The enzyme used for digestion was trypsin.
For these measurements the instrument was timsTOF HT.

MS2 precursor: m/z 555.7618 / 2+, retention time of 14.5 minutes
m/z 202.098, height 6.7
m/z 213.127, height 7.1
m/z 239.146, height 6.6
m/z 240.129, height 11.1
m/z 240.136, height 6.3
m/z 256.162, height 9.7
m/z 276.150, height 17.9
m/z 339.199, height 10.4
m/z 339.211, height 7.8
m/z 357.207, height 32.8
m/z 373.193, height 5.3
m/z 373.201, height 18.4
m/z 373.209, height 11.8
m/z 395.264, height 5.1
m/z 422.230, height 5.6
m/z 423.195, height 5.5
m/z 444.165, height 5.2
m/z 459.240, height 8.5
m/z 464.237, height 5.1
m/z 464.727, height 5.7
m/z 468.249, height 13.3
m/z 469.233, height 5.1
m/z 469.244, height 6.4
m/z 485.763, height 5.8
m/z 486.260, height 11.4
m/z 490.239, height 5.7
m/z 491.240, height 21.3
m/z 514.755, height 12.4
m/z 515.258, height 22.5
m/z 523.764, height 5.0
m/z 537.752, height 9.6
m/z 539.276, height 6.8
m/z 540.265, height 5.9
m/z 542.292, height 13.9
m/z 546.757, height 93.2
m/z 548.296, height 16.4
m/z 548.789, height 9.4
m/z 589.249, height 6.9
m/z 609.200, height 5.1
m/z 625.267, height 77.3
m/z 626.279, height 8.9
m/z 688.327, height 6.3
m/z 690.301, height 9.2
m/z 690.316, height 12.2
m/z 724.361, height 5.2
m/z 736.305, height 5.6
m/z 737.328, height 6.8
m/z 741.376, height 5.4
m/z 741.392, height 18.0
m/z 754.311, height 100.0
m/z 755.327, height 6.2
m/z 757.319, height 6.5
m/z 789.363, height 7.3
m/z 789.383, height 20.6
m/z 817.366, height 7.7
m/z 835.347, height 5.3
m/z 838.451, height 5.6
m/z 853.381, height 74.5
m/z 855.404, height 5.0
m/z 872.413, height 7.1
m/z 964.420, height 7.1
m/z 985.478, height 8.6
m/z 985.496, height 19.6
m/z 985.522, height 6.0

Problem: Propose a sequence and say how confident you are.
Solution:
  EKVEAMM[Oxidation]EK | good
  EKVEAM[Oxidation]MEK | speculative
The doubt is over which residue is modified.

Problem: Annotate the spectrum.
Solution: 240.136: b(2)-H2O, 276.150: y(2), 339.199: b(3)-H2O, 357.207: b(3), 423.195: y(3), 459.240: y(8)-CH4SO²⁺, 468.249: b(4)-H2O, 469.233: b(4)-NH3, 486.260: b(4), 491.240: y(8)²⁺, 523.764: precursor-CH4SO²⁺, 539.276: b(5)-H2O, 540.265: b(5)-NH3, 546.757: precursor-H2O²⁺, 625.267: y(5), 688.327: b(6), 690.316: y(6)-CH4SO, 736.305: y(6)-H2O, 754.311: y(6), 789.383: y(7)-CH4SO, 817.366: b(7)-H2O, 853.381: y(7), 964.420: b(8)